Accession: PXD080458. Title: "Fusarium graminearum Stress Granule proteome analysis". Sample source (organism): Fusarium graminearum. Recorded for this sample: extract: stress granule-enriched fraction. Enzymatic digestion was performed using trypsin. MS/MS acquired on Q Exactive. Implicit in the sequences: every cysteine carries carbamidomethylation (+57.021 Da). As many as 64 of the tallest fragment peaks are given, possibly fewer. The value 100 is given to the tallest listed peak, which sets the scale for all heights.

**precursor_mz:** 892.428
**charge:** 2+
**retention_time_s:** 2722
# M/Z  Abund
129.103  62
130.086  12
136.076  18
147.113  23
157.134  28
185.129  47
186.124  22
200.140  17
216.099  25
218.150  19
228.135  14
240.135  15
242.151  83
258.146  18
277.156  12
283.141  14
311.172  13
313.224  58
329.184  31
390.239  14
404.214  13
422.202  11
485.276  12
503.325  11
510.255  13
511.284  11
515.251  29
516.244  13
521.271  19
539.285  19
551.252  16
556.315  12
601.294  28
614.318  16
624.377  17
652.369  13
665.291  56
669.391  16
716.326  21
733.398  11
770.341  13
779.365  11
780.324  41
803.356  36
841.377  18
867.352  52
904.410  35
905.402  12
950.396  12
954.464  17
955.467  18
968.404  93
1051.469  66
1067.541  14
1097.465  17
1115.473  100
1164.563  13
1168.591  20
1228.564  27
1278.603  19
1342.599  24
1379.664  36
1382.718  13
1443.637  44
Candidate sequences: {"LAGVTNLFTSN(deam)NM(ox)QEK": 0.90, "LAGVTNLFTSNN(deam)M(ox)QEK": 0.10}
Positional isomers that this scan does not fully resolve.
Formula: C75H122N20O28S; Cleavages seen: 13 of 15; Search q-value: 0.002; From protein: Protein-lysine N-methyltransferase EFM5 (EFM5, A0A9N8RAT5)
Matched peaks, assuming the first:
  1115.473 y9
  968.404 y8
  242.151 b3
  1051.469 y9-CH4SO
  129.103 y1-H2O
  665.291 y5
  867.352 y7
  185.129 b2
  1443.637 y12
  780.324 y6
  803.356 y7-CH4SO
  329.184 internal TNL
  601.294 y5-CH4SO
  157.134 a2
  1228.564 y10
  216.099 internal TN
  1342.599 y11
  147.113 y1
  716.326 y6-CH4SO
  539.285 b6-NH3
  1278.603 y11-CH4SO
  258.146 y2-H2O
  1097.465 y9-H2O
  200.140 internal NL-CO
  551.252 y4
  669.391 b7
  228.135 internal NL
  311.172 internal TNL-H2O
  1164.563 y10-CH4SO
  652.369 b7-NH3
  404.214 y3
  130.086 y1-NH3
  950.396 y8-H2O
  556.315 b6